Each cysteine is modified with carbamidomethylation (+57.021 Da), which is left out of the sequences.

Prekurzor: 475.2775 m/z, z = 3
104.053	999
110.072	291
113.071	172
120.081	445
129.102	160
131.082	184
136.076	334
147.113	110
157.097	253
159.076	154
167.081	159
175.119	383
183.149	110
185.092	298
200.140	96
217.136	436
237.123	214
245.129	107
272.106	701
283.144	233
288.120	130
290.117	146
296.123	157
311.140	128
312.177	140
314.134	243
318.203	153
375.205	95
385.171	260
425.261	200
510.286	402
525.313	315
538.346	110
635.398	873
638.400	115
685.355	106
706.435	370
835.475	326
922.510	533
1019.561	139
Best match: VFQHLGNLQVLR (confidence 0.60)
Measured neutral mass: 1422.811 Da
Ion assignments:
Imm-F 120.08
y1 175.12
y9(2+) 525.31
Imm-H 110.07
b9-H2O 1019.56
b3 375.21

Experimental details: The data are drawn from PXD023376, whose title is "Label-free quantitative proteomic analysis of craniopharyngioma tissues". The sample analysed here came from Homo sapiens. Experimental condition: material: tumor tissue; clinical group: adamantinomatous craniopharyngioma. Digestion protease: trypsin. Data were collected with HCD fragmentation on Q Exactive Plus.